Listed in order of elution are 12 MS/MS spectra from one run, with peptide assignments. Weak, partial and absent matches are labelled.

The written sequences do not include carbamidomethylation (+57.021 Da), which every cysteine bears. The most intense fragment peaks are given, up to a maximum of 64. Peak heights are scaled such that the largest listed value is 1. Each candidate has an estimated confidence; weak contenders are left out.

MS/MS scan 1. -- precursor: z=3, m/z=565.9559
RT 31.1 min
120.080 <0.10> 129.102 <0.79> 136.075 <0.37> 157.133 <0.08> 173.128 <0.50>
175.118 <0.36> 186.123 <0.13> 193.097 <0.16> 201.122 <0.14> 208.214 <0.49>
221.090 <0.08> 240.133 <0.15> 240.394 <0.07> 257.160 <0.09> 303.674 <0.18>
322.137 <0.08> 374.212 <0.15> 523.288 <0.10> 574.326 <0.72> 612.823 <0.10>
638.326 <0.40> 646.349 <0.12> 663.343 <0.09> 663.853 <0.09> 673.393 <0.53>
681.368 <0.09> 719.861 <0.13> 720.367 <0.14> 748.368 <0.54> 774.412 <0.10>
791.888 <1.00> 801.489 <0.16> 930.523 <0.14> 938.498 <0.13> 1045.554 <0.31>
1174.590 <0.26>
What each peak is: 136.075 -> Y immonium | 173.128 -> a(2) | 175.118 -> y(1) | 193.097 -> int. GY-CO | 201.122 -> b(2) | 221.090 -> int. GY | 240.133 -> b(3)-H2O | 322.137 -> int. GYT | 374.212 -> y(3) | 523.288 -> y(9) 2+ | 574.326 -> y(5) | 638.326 -> y(11) 2+ | 673.393 -> y(6) | 719.861 -> y(12) 2+ | 720.367 -> y(12) 2+ isotope | 748.368 -> y(13) 2+ | 791.888 -> y(14) 2+ | 801.489 -> y(7) | 930.523 -> y(8) | 1045.554 -> y(9) | 1174.590 -> y(10)
Putative IDs:
1) LSGYTEDEKVSIAQR - secure, 99%
Formula: C72H118N20O27

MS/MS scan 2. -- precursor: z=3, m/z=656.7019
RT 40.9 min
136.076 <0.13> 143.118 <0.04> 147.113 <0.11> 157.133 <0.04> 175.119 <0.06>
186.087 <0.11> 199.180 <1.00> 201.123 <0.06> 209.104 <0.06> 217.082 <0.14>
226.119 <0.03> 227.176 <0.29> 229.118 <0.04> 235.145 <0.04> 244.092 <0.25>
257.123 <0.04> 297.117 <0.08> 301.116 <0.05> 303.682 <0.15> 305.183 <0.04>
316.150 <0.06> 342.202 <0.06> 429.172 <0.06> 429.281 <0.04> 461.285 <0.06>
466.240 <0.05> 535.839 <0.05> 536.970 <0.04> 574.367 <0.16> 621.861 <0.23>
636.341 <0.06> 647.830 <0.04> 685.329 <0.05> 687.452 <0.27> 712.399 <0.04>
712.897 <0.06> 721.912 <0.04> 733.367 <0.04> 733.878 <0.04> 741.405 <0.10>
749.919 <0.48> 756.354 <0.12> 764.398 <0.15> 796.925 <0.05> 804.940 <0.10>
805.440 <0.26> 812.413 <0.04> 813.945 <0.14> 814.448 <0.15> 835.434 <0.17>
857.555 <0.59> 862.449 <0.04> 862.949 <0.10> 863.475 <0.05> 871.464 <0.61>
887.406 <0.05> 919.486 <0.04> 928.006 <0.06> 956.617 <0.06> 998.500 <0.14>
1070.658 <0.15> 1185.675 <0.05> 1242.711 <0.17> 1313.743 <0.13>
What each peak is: 147.113 -> y(1) | 186.087 -> int. QG | 199.180 -> a(2) | 201.123 -> int. LD-CO | 227.176 -> b(2) | 229.118 -> int. LD | 244.092 -> int. DQ | 257.123 -> int. GQA | 301.116 -> int. DQG | 305.183 -> y(3) | 342.202 -> b(3) | 429.172 -> int. DQGQ | 429.281 -> y(8) 2+ | 461.285 -> y(4) | 535.839 -> y(10) 2+ | 574.367 -> y(5) | 621.861 -> y(12) 2+ | 687.452 -> y(6) | 712.399 -> y(14)-H2O 2+ | 712.897 -> y(14)-NH3 2+ | 741.405 -> y(15)-NH3 2+ | 749.919 -> y(15) 2+ | 804.940 -> y(16)-H2O 2+ | 805.440 -> y(16)-NH3 2+ | 813.945 -> y(16) 2+ | 814.448 -> y(16) 2+ isotope | 857.555 -> y(8) | 862.449 -> y(17)-H2O 2+ | 862.949 -> y(17)-NH3 2+ | 871.464 -> y(17) 2+ | 919.486 -> y(18)-NH3 2+ | 928.006 -> y(18) 2+ | 956.617 -> y(9) | 1070.658 -> y(10) | 1185.675 -> y(11) | 1242.711 -> y(12) | 1313.743 -> y(13)
Putative IDs:
1) LLDQGQAGDNVGILLRGTK - secure, 99%
Formula: C84H146N26O28

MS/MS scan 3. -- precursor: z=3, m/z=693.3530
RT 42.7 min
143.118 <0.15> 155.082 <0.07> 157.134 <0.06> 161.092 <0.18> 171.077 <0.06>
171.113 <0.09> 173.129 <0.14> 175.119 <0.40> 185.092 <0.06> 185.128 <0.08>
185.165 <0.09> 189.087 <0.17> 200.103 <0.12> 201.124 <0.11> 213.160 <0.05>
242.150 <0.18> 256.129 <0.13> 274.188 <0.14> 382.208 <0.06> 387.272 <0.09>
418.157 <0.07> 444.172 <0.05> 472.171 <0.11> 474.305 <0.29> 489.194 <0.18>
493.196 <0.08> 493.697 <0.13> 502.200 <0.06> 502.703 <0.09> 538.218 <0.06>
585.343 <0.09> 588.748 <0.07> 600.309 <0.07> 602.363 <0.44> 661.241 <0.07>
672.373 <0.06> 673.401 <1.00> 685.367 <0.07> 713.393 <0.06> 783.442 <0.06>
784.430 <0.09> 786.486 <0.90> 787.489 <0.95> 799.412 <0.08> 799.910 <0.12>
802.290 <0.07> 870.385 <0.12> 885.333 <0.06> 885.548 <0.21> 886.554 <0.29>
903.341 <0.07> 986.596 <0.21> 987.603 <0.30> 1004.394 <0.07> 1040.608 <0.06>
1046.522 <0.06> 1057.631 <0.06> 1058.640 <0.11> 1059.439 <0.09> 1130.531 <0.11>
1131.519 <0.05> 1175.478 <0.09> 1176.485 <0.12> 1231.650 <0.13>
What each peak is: 157.134 -> int. LA-CO | 161.092 -> a(2) | 171.077 -> b(2)-H2O | 173.129 -> int. TV-CO | 175.119 -> y(1) | 185.128 -> int. LA | 185.165 -> int. VL-CO | 189.087 -> b(2) | 200.103 -> int. AQ | 201.124 -> int. TV | 213.160 -> int. VL | 274.188 -> y(2) | 387.272 -> y(3) | 418.157 -> b(4) | 472.171 -> b(5)-NH3 | 474.305 -> y(4) | 489.194 -> b(5) | 602.363 -> y(5) | 661.241 -> b(7) | 673.401 -> y(6) | 786.486 -> y(7) | 802.290 -> b(9)-NH3 | 885.548 -> y(8) | 903.341 -> b(10)-NH3 | 986.596 -> y(9) | 1040.608 -> y(10)-NH3 | 1057.631 -> y(10) | 1175.478 -> b(13)-H2O | 1176.485 -> b(13)-H2O isotope
Putative IDs:
1) TSDNAGDGTTTATVLAQSIVR - secure, 99%
Formula: C84H144N26O35

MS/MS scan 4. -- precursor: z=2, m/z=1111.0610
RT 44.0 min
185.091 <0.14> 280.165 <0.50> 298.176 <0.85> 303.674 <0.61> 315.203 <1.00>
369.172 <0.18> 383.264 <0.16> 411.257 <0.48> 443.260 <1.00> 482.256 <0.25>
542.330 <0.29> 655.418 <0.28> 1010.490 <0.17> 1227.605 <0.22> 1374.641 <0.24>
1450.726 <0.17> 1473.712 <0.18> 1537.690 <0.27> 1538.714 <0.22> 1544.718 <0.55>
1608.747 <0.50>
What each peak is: 185.091 -> b(2)-H2O | 298.176 -> y(3)-NH3 | 315.203 -> y(3) | 369.172 -> b(4)-H2O | 411.257 -> int. PSII | 443.260 -> y(5) | 482.256 -> b(5)-H2O | 542.330 -> y(6) | 655.418 -> y(7) | 1227.605 -> y(12) | 1374.641 -> y(13) | 1473.712 -> y(14)-CH4SO | 1537.690 -> y(14) | 1608.747 -> y(15)
Putative IDs:
1) TTPSIIAYM[Oxidation]DDNEVLVGAPAK - probable, 90%
Formula: C97H157N23O34S

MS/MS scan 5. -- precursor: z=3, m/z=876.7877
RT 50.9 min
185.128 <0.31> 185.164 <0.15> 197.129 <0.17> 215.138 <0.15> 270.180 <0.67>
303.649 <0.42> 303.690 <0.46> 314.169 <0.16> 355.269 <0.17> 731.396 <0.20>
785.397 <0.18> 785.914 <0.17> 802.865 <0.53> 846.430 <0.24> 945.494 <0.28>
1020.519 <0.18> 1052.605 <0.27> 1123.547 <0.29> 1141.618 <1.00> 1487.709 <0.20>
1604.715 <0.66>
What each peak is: 185.128 -> b(2) | 197.129 -> int. PV | 314.169 -> b(3) | 731.396 -> y(7) | 785.397 -> y(14) 2+ | 846.430 -> y(8) | 945.494 -> y(9) | 1020.519 -> y(18)-NH3 2+ | 1141.618 -> y(11) | 1487.709 -> b(12)
Putative IDs:
1) ALEEEQFVLHYQPVVDIATGDVR - probable, 90%
Formula: C118H182N30O38

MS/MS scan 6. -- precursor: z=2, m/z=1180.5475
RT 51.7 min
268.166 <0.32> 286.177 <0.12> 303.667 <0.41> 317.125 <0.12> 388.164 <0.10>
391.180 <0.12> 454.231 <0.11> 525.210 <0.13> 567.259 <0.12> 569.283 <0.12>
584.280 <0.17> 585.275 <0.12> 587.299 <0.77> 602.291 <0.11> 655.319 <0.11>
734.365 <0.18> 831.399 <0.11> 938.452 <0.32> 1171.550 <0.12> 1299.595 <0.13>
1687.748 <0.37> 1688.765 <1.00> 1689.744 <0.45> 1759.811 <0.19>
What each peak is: 268.166 -> b(3)-H2O | 286.177 -> b(3) | 317.125 -> int. ANM | 388.164 -> int. ANMA | 391.180 -> y(3) | 454.231 -> b(5)-NH3 | 569.283 -> y(5)-H2O | 584.280 -> b(6)-H2O | 587.299 -> y(5) | 602.291 -> b(6) | 655.319 -> b(7)-H2O | 734.365 -> y(6) | 938.452 -> y(8) | 1687.748 -> y(15)
Putative IDs:
1) ATIANMAPEYGATMGFFPVDEK - probable, 90%
Formula: C106H158N24O33S2

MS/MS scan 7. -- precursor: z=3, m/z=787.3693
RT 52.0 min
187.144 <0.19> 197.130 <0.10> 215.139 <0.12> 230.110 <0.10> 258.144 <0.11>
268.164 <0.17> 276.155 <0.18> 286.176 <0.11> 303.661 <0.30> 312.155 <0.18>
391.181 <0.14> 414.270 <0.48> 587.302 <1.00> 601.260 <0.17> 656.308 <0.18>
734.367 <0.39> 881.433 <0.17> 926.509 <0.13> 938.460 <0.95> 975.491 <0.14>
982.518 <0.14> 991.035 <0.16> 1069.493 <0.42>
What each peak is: 187.144 -> int. TI-CO | 215.139 -> int. TI | 230.110 -> int. GAT | 258.144 -> y(2)-H2O | 268.164 -> b(3)-H2O | 276.155 -> y(2) | 286.176 -> b(3) | 312.155 -> int. PVD | 391.181 -> y(3) | 587.302 -> y(5) | 656.308 -> b(7)-NH3 | 734.367 -> y(6) | 881.433 -> y(7) | 938.460 -> y(8) | 1069.493 -> y(9)
Putative IDs:
1) ATIANMAPEYGATMGFFPVDEK - probable, 90%
Formula: C106H158N24O33S2

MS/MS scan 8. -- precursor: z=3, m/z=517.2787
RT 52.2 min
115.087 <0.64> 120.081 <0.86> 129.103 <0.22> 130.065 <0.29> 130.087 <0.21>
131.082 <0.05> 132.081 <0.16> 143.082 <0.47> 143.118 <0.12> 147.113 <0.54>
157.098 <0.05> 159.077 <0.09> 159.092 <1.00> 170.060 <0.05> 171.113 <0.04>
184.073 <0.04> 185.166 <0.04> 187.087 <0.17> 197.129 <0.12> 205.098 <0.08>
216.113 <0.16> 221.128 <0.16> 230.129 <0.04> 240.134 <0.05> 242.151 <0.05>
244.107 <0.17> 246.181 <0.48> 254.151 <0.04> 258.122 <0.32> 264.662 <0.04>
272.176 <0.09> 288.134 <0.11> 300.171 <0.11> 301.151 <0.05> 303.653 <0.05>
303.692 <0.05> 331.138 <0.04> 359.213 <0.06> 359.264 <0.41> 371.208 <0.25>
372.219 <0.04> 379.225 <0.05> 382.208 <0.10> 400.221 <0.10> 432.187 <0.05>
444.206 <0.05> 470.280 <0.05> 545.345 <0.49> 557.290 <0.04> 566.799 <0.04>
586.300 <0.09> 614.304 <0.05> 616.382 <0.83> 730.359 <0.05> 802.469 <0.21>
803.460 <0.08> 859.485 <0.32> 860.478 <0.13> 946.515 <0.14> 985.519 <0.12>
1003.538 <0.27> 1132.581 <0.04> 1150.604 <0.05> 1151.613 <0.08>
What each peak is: 115.087 -> a(2) | 120.081 -> F immonium | 129.103 -> y(1)-H2O | 130.087 -> y(1)-NH3 | 131.082 -> int. GT-CO | 143.082 -> b(2) | 143.118 -> int. AV-CO | 147.113 -> y(1) | 157.098 -> int. VG | 159.077 -> int. GT | 159.092 -> W immonium | 171.113 -> int. AV | 205.098 -> int. FG | 216.113 -> int. GW-CO | 230.129 -> int. WA-CO | 242.151 -> b(3) | 244.107 -> int. GW | 246.181 -> y(2) | 258.122 -> int. WA | 264.662 -> y(4)-NH3 2+ | 272.176 -> int. WL-CO | 300.171 -> int. WL | 331.138 -> int. SGW | 359.264 -> y(3) | 371.208 -> int. AWL | 382.208 -> b(5)-H2O | 400.221 -> b(5) | 444.206 -> int. WAW | 470.280 -> int. AWLV | 545.345 -> y(4) | 557.290 -> int. WAWL | 566.799 -> y(10)-H2O 2+ | 586.300 -> b(7)-H2O | 616.382 -> y(5) | 730.359 -> b(9)-H2O | 802.469 -> y(6) | 859.485 -> y(7) | 946.515 -> y(8) | 985.519 -> y(9)-H2O | 1003.538 -> y(9) | 1150.604 -> y(10)
Putative IDs:
1) AAVGTFGSGWAWLVK - secure, 99%
Formula: C75H108N18O18

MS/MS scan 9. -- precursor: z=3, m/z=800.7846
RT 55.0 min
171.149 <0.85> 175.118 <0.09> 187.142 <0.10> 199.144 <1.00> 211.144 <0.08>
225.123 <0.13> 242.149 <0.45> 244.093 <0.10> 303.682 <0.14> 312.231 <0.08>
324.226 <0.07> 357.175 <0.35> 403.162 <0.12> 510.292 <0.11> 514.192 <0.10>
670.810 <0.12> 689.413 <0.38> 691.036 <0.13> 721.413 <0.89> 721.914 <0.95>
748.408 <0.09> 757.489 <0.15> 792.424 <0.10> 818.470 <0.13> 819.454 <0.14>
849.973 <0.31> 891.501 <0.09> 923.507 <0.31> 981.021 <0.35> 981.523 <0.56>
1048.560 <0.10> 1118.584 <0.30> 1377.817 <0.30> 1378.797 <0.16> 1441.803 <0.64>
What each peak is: 171.149 -> a(2) | 199.144 -> b(2) | 211.144 -> int. PL | 242.149 -> int. LQ | 244.093 -> int. QD | 312.231 -> b(3) | 324.226 -> int. PLL | 357.175 -> int. LQD | 510.292 -> int. PLLAD | 689.413 -> y(14)-CH4SO 2+ | 721.413 -> y(14) 2+ | 721.914 -> y(14) 2+ isotope | 748.408 -> y(7) | 819.454 -> y(8) | 849.973 -> y(17) 2+ | 923.507 -> y(18) 2+ | 981.021 -> y(19) 2+ | 981.523 -> y(19) 2+ isotope | 1118.584 -> y(11) | 1377.817 -> y(14)-CH4SO | 1441.803 -> y(14)
Putative IDs:
1) VVLQDFTGVPLLADIAAM[Oxidation]RGVAK - probable, 90%
Formula: C108H182N28O31S

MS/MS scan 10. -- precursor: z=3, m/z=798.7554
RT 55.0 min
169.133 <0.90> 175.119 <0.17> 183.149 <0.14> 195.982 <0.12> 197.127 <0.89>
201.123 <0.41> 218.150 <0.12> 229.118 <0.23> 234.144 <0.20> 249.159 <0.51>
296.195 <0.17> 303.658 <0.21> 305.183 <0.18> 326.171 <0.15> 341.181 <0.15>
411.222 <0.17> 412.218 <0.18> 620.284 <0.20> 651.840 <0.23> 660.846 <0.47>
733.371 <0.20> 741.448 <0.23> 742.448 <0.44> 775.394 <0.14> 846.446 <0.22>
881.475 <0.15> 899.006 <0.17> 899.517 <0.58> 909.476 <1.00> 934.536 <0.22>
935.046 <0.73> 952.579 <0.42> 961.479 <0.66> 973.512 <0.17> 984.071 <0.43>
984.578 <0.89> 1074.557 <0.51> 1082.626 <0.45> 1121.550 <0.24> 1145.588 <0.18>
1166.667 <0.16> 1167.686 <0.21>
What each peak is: 234.144 -> y(2) | 249.159 -> a(2) | 305.183 -> y(3) | 326.171 -> int. LPD | 341.181 -> int. PDK | 412.218 -> int. PDKA | 620.284 -> y(6) | 651.840 -> b(11)-H2O 2+ | 660.846 -> b(11) 2+ | 733.371 -> y(7) | 846.446 -> y(8) | 909.476 -> b(7) | 961.479 -> y(9) | 1074.557 -> y(10) | 1121.550 -> b(9) | 1145.588 -> y(11)
Putative IDs:
1) YITDRFLPDKAIDLIDEAASK - secure, 99%
Formula: C108H172N26O35

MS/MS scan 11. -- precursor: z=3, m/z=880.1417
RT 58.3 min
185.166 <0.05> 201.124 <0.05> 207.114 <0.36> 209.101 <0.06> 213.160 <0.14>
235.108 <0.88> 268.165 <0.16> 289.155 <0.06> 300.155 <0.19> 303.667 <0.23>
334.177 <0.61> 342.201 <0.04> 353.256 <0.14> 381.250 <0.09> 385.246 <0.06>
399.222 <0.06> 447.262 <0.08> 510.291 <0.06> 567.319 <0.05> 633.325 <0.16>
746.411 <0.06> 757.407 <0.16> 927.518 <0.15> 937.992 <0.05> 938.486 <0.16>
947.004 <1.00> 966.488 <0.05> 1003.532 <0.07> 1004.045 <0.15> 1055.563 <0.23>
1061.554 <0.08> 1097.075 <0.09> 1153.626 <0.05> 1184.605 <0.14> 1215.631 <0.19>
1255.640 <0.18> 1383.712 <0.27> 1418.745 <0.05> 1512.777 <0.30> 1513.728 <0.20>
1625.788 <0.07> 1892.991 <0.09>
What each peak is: 185.166 -> int. VI-CO | 207.114 -> a(2) | 213.160 -> int. VI | 235.108 -> b(2) | 268.165 -> int. IPG | 300.155 -> int. IAD | 334.177 -> b(3) | 381.250 -> int. IPGL | 399.222 -> int. VIAD | 447.262 -> b(4) | 510.291 -> int. PGLIE | 633.325 -> b(6) | 746.411 -> b(7) | 757.407 -> y(6) | 927.518 -> y(8) | 937.992 -> y(19)-H2O 2+ | 938.486 -> y(19)-NH3 2+ | 947.004 -> y(19) 2+ | 1003.532 -> y(20) 2+ | 1055.563 -> y(10) | 1184.605 -> y(11) | 1255.640 -> y(12) | 1383.712 -> y(14) | 1512.777 -> y(15) | 1892.991 -> y(19)
Putative IDs:
1) SFVIADIPGLIEGAAEGAGLGHQFLR - probable, 90%
Formula: C120H188N32O35

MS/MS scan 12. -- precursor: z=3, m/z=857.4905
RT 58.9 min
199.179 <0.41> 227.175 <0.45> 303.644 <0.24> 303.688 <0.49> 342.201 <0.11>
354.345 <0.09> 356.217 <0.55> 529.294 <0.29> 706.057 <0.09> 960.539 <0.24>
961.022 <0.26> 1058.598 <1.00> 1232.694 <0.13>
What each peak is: 199.179 -> a(2) | 227.175 -> b(2) | 342.201 -> int. LEV | 356.217 -> b(3) | 529.294 -> y(5) | 960.539 -> y(19) 2+ | 1058.598 -> y(21) 2+
Putative IDs:
1) ILEVPVGPELIGRVVDALGNPIDGK - uncertain, 60%

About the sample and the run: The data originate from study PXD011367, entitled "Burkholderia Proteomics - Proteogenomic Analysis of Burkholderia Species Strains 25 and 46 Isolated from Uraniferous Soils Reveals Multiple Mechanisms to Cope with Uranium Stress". Sample species: Burkholderia sp. H5.7(2011). Sample conditions: strain: SRS-46; genome: SAMN08567954; material: cells; treatment: uranyl nitrate; dose: 1000 µM uranium; time: 1 day; medium: 4 M medium with 0.04% yeast extract. The digestion used trypsin. Instrument for these spectra: Q Exactive.